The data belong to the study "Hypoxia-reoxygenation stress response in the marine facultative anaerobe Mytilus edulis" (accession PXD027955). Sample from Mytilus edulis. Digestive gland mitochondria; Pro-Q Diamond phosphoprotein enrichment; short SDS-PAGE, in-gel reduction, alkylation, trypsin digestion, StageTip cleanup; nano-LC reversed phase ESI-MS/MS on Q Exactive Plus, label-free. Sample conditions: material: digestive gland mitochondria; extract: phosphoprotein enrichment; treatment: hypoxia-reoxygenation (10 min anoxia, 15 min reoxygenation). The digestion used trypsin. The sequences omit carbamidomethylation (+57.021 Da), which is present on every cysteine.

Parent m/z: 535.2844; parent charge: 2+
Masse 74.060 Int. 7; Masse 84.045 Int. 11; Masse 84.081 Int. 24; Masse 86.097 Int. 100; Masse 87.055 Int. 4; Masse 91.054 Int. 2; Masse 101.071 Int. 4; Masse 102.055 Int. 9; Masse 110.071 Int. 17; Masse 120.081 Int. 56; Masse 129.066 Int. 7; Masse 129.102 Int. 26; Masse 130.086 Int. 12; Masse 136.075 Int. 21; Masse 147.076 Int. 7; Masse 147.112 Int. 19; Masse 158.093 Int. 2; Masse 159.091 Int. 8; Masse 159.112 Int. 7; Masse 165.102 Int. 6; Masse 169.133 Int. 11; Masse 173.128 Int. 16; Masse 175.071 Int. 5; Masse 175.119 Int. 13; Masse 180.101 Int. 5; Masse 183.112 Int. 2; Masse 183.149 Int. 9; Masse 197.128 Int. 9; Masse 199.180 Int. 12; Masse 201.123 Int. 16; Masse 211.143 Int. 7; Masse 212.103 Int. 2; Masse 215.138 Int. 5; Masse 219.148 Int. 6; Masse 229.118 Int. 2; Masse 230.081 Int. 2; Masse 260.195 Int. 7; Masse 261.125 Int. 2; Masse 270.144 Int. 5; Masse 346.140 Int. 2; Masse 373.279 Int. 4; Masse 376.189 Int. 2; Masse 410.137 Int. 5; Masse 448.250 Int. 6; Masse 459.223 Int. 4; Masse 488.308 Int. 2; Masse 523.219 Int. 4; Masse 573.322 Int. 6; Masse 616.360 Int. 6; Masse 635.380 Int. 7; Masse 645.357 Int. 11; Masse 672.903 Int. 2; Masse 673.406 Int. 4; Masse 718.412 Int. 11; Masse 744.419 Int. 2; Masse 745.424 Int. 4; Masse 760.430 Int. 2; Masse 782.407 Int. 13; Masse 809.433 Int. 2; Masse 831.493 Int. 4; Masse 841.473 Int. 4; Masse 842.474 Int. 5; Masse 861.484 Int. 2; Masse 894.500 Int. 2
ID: SSIM[+15.9949]FDLLK (confidence 99%)
Modifications: oxidation on M4 | Monoisotopic mass: 1068.5525 Da | Precursor mass error: +1.6 ppm | Bond coverage: 7 of 8 | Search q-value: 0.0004 | Protein: Methyltransferase FkbM domain-containing protein (MEDL_57138, A0A8S3URS7) | Location: 122-130 | Neutral mass: 1068.554 Da | Stretches of unproven order: none
Peak annotations:
ion	m/z
K-NH3 immonium	84.081
L/I immonium	86.097
F immonium	120.081
y1-H2O+	129.102
y1-NH3+	130.086
a2+	147.076
y1+	147.112
internal SI-CO	173.128
b2+	175.071
internal SI-H2O	183.112
internal SI	201.123
internal DL	229.118
y2+	260.195
internal IM[+15.9949]	261.125
b3-H2O+	270.144
y3+	373.279
internal M[+15.9949]FD	410.137
y7++	448.250
y4+	488.308
internal IM[+15.9949]FD	523.219
y5+	635.380
y6-CH4SO+	718.412
y6+	782.407
y7-CH4SO+	831.493